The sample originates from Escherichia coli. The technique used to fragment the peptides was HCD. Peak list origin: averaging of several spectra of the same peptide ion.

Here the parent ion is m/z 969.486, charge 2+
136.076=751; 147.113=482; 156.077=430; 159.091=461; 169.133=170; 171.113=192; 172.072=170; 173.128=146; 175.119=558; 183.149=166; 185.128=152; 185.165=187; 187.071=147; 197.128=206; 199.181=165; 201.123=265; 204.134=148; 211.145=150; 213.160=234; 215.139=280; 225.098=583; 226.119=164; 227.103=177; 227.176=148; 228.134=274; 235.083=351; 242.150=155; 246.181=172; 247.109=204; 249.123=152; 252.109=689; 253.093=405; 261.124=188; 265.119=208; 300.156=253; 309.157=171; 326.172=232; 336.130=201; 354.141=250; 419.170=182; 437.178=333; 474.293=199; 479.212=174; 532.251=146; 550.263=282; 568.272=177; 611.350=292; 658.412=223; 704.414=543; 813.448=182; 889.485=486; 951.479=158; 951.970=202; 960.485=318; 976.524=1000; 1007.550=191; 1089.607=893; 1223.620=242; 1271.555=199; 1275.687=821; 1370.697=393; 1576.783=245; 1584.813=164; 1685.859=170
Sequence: N[Deamidated]HTTIFSEWYALDLVK
Match confidence: 99%
Alternative assignments: -
Modified residues: deamidation on N1 | Calculated monoisotopic mass: 1936.9571 Da | Explained intensity: 35% | Source protein: Succinate dehydrogenase flavoprotein subunit (sdhA, P0AC41) | Location: 156-171
Peak annotations:
136.076 → Y immonium
225.098 → a2
147.113 → y1
159.091 → W immonium
253.093 → b2
1370.697 → y11
235.083 → b2-H2O
437.178 → b4-H2O
960.485 → prec-H2O++
550.263 → b5-H2O
300.156 → int. ALD
354.141 → b3
1223.620 → y10
658.412 → y6
336.130 → b3-H2O
474.293 → y4
1007.550 → y8
568.272 → b5
246.181 → y2
1685.859 → y14
1584.813 → y13